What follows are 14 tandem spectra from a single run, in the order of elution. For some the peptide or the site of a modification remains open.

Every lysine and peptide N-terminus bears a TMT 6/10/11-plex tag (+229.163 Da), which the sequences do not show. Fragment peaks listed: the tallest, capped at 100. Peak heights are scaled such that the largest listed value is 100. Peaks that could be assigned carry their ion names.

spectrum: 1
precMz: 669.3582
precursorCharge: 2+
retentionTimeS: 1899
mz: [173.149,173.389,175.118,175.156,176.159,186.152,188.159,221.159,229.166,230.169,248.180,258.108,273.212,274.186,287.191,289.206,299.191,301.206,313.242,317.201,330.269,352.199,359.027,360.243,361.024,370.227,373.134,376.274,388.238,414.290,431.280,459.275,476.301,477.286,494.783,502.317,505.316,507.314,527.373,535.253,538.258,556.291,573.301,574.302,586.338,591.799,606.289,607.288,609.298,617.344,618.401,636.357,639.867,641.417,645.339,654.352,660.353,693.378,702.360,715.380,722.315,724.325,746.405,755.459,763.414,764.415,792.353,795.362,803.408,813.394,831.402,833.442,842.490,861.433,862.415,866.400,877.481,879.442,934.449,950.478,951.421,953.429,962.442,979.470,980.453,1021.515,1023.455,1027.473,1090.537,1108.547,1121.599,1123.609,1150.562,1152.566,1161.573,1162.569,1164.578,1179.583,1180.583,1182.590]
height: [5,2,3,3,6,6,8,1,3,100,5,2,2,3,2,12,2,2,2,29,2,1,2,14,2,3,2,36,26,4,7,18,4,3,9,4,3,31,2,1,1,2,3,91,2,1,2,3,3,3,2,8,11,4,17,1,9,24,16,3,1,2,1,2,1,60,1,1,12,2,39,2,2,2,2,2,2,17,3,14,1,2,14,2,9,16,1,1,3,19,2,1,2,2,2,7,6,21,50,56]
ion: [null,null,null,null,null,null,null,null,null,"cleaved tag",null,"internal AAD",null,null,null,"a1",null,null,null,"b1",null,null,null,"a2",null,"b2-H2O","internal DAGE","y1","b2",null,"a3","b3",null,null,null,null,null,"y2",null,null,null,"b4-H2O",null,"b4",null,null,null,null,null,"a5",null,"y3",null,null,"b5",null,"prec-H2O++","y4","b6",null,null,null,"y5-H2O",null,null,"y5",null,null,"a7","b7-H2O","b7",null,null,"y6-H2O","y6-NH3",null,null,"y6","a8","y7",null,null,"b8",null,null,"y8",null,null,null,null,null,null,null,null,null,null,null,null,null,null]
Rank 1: SAADAGEMK [almost certain]
Mods: only the fixed ones

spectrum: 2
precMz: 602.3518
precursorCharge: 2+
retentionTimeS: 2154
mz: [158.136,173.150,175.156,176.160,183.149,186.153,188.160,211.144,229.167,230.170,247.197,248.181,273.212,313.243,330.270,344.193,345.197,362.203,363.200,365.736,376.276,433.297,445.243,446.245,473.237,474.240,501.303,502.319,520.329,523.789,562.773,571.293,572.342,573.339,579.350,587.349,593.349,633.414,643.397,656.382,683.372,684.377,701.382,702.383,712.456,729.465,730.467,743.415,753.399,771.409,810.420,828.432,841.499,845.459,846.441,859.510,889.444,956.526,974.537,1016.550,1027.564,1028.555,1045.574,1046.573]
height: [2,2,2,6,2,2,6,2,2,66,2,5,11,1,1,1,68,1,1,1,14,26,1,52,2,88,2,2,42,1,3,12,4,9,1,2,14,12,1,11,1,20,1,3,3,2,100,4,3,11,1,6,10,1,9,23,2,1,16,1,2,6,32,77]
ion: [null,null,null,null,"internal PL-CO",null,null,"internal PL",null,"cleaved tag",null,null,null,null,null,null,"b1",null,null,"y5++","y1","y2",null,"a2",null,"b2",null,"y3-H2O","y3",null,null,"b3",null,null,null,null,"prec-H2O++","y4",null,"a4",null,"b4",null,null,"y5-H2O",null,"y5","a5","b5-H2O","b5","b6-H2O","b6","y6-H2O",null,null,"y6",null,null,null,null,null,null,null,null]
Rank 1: DEPLSGK [highly likely]
Mods: only the fixed ones

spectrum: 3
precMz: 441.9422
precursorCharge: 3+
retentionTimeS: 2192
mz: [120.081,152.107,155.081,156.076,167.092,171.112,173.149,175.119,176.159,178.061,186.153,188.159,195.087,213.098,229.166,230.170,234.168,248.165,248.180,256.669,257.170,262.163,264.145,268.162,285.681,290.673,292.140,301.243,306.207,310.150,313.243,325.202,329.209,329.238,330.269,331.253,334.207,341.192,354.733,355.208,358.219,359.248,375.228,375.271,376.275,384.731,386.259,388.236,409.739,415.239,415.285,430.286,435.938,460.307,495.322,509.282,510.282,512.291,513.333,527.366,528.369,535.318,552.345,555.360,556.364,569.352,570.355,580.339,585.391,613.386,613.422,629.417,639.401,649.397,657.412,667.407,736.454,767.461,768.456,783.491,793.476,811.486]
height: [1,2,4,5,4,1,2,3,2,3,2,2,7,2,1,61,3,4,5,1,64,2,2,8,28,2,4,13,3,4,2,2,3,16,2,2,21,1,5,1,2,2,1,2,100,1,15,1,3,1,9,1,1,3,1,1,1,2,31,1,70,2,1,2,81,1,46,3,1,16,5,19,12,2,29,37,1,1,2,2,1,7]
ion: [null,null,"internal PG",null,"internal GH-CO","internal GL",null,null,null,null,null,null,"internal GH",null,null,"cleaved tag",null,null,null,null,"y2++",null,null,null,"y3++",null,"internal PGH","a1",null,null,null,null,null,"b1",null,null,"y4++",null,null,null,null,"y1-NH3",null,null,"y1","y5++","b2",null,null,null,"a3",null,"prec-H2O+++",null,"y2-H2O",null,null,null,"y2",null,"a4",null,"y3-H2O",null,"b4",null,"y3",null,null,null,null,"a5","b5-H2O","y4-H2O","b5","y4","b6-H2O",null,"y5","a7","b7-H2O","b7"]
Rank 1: VGGLTPGHK [almost certain]
Mods: only the fixed ones

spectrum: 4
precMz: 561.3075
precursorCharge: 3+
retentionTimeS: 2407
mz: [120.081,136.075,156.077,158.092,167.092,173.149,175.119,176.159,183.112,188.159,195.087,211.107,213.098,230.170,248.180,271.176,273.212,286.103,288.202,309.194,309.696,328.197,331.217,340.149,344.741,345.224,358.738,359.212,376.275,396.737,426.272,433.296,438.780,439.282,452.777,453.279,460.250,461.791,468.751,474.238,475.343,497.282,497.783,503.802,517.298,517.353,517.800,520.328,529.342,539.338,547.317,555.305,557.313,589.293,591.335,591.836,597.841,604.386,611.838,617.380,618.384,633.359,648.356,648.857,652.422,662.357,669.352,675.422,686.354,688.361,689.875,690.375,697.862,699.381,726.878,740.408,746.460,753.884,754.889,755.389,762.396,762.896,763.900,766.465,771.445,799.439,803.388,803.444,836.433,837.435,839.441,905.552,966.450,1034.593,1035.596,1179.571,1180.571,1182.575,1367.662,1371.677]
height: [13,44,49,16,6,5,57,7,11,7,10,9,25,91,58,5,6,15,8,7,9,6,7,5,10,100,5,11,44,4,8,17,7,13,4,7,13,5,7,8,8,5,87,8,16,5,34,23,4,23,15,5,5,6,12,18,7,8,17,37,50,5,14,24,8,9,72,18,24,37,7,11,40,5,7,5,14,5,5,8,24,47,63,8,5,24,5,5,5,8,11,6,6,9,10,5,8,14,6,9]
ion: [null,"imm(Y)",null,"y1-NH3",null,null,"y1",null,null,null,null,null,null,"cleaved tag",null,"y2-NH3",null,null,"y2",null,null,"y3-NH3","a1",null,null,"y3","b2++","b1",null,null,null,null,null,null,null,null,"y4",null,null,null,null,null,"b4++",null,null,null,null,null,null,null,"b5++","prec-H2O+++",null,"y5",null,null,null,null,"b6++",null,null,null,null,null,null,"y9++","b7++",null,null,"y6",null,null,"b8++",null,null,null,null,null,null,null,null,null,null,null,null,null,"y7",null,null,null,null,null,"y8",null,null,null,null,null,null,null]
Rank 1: EKYDVEDGLR [almost certain]
Mods: only the fixed ones

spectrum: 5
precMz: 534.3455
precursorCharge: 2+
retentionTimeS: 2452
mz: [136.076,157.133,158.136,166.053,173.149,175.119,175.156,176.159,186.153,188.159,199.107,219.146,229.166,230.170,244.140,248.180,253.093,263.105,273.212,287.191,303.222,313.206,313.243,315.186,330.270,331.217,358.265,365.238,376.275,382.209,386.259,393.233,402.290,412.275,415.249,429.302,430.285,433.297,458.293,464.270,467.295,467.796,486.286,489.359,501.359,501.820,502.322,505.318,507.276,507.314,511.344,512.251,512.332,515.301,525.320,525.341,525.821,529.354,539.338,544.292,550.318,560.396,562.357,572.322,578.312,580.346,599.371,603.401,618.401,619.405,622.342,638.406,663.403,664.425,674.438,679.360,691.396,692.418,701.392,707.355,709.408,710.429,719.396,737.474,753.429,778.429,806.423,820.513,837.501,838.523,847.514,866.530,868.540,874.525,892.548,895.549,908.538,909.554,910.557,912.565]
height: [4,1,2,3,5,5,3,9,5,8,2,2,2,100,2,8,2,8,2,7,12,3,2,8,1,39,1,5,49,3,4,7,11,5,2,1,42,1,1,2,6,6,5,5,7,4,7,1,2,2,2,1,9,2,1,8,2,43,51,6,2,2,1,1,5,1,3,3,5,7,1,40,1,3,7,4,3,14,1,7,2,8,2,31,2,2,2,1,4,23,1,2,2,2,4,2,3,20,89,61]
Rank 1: no peptide assigned

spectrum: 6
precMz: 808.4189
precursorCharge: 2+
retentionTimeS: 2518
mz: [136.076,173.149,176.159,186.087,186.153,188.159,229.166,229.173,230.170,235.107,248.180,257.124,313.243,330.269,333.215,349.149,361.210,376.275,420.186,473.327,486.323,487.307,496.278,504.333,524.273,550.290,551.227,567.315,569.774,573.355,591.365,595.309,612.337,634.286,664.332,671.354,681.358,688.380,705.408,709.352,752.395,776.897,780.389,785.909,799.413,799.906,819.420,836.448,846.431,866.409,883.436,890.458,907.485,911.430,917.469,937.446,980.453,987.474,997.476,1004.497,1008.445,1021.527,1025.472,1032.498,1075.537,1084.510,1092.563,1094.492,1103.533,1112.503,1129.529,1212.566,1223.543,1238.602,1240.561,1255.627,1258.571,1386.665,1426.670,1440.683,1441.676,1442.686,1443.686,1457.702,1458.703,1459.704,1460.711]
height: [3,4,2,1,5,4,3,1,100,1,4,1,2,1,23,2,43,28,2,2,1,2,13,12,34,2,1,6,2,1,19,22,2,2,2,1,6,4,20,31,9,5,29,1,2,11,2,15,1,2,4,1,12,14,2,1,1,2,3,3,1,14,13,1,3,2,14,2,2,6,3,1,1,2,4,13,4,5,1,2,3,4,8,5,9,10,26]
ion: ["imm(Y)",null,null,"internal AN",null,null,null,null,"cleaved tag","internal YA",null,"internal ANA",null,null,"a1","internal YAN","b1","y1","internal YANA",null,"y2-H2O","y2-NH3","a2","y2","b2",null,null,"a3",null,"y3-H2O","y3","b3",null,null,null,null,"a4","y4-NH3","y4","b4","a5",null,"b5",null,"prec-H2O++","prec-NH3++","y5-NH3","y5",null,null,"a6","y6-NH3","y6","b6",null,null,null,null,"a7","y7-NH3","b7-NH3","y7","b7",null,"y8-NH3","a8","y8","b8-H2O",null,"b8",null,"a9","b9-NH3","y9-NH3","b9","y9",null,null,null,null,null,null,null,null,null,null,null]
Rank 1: MYANAMNSQK [almost certain]
Mods: only the fixed ones

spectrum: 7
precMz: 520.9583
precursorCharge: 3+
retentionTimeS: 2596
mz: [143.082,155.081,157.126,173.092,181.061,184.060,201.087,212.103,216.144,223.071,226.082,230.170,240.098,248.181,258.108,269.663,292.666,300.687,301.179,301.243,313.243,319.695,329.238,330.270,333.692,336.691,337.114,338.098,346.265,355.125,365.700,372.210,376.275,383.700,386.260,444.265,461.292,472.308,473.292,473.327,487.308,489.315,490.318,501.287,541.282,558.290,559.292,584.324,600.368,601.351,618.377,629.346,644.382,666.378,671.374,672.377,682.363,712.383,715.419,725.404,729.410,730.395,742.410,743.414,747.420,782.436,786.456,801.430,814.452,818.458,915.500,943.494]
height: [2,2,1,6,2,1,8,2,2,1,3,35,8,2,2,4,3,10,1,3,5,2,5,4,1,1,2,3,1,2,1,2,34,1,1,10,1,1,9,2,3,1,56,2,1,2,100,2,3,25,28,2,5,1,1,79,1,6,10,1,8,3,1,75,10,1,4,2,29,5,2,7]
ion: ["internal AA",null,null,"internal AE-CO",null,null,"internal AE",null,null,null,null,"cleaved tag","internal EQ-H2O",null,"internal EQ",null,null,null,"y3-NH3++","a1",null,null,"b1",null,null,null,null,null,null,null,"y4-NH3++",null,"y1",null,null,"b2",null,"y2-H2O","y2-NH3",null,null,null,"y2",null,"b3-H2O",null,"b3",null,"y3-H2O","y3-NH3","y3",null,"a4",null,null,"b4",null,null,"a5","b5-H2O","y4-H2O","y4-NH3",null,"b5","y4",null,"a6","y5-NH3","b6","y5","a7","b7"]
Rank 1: VDDLAAEQNK [almost certain]
Mods: only the fixed ones

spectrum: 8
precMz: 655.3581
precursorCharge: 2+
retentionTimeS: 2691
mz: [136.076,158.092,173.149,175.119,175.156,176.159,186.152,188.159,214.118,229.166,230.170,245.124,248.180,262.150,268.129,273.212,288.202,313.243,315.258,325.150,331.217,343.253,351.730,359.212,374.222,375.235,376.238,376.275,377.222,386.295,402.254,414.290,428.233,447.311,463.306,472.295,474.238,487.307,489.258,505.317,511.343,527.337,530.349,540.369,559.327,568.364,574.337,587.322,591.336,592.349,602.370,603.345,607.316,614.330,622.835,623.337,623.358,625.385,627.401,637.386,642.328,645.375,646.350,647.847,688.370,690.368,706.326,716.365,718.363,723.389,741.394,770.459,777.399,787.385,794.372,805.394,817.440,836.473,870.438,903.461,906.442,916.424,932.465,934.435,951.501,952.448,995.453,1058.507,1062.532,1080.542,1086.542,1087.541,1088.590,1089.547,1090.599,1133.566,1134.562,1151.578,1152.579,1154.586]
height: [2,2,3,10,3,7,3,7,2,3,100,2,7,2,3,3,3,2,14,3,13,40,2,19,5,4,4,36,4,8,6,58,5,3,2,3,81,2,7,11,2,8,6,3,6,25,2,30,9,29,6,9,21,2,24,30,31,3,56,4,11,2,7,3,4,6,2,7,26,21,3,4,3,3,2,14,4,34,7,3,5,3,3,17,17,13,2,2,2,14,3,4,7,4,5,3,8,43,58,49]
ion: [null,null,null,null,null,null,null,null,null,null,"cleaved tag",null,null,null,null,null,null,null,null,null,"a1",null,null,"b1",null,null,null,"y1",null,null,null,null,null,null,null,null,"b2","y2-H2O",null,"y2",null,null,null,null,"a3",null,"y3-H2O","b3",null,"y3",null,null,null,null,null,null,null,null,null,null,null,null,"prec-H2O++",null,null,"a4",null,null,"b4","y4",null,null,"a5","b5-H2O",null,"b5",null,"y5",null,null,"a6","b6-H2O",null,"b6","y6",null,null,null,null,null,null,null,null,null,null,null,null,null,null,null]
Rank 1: EDLMSEK [highly likely]
Mods: only the fixed ones

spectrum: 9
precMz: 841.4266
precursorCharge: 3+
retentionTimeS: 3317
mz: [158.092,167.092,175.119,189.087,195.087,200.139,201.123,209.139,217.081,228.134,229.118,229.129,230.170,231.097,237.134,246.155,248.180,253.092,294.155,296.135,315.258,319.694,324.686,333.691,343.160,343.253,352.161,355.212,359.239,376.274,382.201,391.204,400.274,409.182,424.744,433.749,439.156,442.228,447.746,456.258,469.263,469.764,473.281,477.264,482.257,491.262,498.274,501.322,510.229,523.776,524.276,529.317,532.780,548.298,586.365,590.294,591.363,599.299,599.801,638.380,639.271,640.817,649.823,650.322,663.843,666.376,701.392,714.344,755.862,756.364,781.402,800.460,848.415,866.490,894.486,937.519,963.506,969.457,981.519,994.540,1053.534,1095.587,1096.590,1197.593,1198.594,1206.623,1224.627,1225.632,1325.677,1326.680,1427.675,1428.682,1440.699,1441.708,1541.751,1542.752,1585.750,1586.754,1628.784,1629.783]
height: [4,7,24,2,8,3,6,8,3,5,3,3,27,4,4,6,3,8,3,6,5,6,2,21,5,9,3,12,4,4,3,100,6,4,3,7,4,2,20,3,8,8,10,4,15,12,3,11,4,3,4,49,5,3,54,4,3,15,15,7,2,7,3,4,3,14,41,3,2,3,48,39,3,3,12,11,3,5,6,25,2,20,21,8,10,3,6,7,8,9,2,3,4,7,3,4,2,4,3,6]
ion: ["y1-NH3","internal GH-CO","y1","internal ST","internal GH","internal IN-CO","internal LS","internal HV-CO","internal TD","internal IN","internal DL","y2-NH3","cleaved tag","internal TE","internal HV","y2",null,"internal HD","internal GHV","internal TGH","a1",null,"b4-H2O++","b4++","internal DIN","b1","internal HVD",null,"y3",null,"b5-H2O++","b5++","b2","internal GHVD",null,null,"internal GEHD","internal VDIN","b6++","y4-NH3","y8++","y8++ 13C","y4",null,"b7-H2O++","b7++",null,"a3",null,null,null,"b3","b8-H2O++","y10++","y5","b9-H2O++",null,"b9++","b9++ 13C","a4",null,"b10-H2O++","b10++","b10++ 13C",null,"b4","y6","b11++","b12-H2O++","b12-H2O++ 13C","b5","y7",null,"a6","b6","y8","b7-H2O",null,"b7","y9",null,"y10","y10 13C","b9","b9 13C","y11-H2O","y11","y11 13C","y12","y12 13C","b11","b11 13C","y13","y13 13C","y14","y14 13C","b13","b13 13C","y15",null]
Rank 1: LGEHDLSTDTETGHVDINIAR [almost certain]
Mods: only the fixed ones

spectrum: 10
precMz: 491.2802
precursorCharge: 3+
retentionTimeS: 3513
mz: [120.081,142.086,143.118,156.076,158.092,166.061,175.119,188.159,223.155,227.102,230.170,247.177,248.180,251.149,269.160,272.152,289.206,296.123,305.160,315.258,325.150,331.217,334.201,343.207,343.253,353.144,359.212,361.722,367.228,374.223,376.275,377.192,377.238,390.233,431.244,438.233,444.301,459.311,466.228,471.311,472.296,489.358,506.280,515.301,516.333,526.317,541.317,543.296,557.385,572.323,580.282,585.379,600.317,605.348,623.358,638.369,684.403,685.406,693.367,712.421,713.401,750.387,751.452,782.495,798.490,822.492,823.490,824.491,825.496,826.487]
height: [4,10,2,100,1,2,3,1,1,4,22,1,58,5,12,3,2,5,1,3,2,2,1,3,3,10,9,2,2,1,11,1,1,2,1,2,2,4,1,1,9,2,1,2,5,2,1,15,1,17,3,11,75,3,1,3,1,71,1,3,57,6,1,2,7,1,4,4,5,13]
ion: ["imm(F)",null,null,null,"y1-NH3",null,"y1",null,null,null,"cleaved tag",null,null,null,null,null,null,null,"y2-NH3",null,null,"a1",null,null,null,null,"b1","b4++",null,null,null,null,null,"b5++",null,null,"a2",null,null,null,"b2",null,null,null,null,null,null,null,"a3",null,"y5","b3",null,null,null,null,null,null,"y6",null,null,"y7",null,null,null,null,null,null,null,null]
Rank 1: EILHGLNGSFR [more likely than not]

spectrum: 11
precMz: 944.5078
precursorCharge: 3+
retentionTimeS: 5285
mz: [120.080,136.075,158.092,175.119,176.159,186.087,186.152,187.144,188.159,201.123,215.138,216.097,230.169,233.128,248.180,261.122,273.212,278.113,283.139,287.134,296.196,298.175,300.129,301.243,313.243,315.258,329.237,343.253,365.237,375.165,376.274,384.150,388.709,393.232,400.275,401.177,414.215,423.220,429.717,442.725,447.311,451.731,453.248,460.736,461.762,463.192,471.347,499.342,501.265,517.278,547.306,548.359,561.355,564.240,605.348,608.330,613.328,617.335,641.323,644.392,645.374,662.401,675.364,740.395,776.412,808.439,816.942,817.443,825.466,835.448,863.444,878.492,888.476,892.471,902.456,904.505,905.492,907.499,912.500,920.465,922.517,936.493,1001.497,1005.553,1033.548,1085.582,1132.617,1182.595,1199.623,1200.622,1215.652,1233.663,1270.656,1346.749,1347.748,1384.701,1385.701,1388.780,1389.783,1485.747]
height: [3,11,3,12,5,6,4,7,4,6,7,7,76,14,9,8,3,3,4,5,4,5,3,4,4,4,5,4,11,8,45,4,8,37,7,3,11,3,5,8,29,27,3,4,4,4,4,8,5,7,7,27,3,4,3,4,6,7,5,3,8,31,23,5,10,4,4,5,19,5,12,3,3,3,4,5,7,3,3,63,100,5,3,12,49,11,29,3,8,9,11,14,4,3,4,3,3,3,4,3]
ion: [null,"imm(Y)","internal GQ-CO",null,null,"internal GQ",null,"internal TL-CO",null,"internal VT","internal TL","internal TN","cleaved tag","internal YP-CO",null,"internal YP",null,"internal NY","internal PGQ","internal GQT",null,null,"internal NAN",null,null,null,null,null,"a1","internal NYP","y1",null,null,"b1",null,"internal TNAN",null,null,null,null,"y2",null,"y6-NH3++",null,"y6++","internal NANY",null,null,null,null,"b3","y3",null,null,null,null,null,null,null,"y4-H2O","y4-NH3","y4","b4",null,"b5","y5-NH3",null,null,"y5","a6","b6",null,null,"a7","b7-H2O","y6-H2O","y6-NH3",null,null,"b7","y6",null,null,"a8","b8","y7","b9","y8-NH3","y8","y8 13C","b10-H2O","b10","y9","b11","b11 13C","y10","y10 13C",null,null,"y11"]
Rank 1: YPGQTSGLVTLTNANYPYNTAK [highly likely]
Mods: only the fixed ones

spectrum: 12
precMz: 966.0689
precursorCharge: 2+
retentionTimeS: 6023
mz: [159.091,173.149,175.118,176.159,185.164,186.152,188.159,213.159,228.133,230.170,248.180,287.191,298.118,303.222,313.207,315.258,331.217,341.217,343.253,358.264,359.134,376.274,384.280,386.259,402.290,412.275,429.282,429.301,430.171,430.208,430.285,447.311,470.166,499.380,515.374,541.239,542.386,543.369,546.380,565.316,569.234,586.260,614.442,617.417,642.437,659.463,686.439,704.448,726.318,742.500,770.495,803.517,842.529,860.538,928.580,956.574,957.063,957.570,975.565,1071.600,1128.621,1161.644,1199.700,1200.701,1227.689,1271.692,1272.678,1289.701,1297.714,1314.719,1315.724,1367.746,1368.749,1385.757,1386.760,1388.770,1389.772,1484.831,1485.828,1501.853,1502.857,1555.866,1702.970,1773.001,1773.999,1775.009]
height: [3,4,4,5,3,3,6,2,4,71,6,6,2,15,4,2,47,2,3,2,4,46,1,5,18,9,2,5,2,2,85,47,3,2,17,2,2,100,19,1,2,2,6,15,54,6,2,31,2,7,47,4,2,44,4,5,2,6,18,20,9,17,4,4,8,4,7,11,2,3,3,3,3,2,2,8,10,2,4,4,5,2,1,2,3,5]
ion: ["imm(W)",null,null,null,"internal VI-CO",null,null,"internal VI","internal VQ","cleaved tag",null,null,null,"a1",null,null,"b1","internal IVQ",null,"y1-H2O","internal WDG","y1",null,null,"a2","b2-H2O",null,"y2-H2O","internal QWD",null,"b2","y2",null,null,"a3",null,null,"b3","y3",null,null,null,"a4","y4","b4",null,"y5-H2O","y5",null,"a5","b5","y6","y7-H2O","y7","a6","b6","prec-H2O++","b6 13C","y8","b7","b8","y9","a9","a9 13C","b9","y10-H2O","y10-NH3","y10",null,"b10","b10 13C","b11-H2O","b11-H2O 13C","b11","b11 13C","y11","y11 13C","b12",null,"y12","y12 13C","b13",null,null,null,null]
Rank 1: TVIVQWDGVSAVAK [almost certain]
Mods: only the fixed ones

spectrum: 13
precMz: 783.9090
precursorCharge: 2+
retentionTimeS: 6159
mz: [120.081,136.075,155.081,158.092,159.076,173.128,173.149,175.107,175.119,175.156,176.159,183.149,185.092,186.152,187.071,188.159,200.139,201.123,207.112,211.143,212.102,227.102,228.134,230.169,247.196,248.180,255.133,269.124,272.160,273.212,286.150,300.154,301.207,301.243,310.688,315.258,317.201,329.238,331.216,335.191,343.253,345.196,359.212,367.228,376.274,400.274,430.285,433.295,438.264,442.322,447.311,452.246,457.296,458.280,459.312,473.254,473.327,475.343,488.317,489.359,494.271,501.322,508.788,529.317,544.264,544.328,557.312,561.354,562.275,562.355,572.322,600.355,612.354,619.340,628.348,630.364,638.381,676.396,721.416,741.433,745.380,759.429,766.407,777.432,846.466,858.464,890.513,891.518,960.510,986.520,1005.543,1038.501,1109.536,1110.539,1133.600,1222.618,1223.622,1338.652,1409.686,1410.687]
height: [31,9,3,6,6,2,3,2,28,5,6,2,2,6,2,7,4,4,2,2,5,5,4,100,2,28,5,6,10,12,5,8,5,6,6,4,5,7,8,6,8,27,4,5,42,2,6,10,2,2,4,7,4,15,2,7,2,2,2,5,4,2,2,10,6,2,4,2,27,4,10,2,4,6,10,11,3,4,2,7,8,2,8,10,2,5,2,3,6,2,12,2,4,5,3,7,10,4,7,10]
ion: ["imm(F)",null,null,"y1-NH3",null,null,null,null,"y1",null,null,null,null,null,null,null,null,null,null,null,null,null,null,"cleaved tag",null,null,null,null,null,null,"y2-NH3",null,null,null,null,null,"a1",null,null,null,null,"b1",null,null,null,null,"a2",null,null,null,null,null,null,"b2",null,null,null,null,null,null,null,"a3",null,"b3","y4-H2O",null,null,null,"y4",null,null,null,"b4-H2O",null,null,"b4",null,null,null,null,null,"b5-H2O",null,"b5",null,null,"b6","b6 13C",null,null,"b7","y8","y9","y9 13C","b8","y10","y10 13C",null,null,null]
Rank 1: DLATFIDQMQR [almost certain]
Mods: only the fixed ones

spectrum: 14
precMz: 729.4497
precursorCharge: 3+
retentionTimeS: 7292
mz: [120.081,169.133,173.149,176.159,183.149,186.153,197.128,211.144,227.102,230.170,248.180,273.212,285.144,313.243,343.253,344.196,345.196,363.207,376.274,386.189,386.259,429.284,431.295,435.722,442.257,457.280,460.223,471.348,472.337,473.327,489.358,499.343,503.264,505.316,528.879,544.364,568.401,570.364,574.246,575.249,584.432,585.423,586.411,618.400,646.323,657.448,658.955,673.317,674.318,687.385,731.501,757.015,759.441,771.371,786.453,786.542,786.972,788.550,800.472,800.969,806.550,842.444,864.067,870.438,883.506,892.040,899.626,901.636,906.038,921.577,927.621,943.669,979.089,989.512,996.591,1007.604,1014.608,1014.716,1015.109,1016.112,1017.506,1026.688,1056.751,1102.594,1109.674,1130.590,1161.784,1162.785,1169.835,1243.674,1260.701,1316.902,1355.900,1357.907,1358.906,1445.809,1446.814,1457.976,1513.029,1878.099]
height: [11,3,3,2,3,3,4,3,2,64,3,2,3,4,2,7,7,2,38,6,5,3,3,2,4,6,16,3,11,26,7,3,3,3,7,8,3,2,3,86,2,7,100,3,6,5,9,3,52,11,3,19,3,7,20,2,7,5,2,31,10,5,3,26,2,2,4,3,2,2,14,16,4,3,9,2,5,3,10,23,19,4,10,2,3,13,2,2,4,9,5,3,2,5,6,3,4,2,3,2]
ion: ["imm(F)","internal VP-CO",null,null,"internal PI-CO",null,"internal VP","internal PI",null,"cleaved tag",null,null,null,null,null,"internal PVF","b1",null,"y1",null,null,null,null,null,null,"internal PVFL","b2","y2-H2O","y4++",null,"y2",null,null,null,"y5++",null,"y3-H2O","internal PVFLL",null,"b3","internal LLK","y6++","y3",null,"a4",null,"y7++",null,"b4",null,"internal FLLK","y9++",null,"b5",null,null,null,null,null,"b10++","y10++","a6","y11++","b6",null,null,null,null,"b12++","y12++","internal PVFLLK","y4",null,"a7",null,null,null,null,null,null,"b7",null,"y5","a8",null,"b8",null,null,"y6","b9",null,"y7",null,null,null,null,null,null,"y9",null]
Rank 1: DDDVPVFLLKPIK [almost certain]
Mods: only the fixed ones

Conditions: In terms of species, the sample is from Drosophila melanogaster. The study asks how the skeletal muscle proteome of Drosophila changes with age, as part of work on the ubiquitin-conjugating enzyme UBE2D/eff in proteostasis. Thoraces from young (1-week) and old (8-week) male w1118 flies (5 biological replicates each) were TMT-labelled, pooled and fractionated, so every run holds all samples. Sample details: run type: fraction series; strain: w1118; material: thorax (skeletal muscle), male; mixed conditions: age 1 week and 8 weeks; fraction: 3. The protein sample was treated with trypsin for digestion. Setup: Orbitrap Fusion, HCD.